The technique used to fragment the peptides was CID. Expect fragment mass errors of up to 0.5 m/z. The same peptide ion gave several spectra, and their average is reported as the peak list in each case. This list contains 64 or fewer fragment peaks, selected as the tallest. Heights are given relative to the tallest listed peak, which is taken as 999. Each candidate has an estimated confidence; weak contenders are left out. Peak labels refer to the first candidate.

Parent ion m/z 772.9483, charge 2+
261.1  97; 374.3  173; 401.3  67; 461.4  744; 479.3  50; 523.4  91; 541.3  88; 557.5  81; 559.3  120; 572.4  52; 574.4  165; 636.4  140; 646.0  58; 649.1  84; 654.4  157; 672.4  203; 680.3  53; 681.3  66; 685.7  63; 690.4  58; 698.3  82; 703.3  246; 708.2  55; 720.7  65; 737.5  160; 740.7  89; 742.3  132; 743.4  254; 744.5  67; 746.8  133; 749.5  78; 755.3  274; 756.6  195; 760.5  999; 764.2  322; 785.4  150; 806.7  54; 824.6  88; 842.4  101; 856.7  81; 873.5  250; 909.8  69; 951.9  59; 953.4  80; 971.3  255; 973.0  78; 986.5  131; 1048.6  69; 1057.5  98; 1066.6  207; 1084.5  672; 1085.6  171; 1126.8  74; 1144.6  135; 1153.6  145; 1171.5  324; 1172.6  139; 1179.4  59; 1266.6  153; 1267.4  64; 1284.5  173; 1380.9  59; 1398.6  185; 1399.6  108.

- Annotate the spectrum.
  y(7) 760.5, y(4) 461.4, b(11) 1084.5, b(12) 1171.5, p-H2O++ 764.2, b(10) 971.3, y(7)-NH3 743.4, y(8) 873.5, y(6) 703.3, b(11)-H2O 1066.6, b(7) 672.4, b(14) 1398.6, b(13) 1284.5, y(3) 374.3, b(11) isotope 1085.6, y(5) 574.4, b(7)-H2O 654.4, b(13)-H2O 1266.6, b(8) 785.4, b(12)-H2O 1153.6, b(12) isotope 1172.6, y(11) 1144.6, y(7)-H2O 742.3, y(9) 986.5, b(6) 559.3, b(14) isotope 1399.6, b(9) 842.4, y(10) 1057.5, y(2) 261.1, b(6)-H2O 541.3, b(10)-H2O 953.4, b(4) 401.3, y(7)-NH3 isotope 744.5, b(13)-H2O isotope 1267.4, y(13)++ 685.7, b(14)-H2O 1380.9

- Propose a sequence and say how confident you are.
  #1 SSLISALLGELSLNK 0.99

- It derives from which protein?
  ATP-binding cassette transporter abc4 (abc4, Q9P7V2), residues 655 to 669.